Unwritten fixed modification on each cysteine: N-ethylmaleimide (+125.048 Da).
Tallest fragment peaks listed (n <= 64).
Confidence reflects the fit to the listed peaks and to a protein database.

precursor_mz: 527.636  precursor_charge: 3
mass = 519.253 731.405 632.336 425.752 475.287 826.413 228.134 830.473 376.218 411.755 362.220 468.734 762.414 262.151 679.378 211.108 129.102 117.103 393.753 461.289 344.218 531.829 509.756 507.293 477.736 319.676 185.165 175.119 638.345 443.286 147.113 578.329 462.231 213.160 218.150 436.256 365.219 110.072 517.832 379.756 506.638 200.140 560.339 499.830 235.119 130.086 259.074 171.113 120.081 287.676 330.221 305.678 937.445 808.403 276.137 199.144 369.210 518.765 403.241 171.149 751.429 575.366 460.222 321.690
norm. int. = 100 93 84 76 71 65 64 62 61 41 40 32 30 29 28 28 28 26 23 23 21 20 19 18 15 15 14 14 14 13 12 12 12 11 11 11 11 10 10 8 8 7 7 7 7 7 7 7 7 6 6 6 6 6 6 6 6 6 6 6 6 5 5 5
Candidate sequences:
1) M[Oxidation]KKPHIVVIGAESR	confident, 99%
Matched intensity: 51%
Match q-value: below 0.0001
Order not fixed by the main ion series: M1-K2, K3-H5, A11-E12
Fragment matches:
110.072  imm H
171.113  internal-IG
171.149  internal-VV-CO
175.119  y1
185.165  internal-IV-CO
199.144  internal-VV
213.160  internal-IV
235.119  internal-PH
262.151  y2
276.137  b2
319.676  b5 2+
376.218  b6 2+
425.752  b7 2+
462.231  y4
475.287  b8 2+
519.253  y5
531.829  b9 2+
560.339  b10 2+
632.336  y6
638.345  b5
731.405  y7
751.429  b6
830.473  y8

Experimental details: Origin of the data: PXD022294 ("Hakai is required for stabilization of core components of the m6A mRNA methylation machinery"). The sample was taken from Drosophila melanogaster. The proteins underwent trypsin digestion. Fragment spectra were generated by HCD and measured on Q Exactive Plus.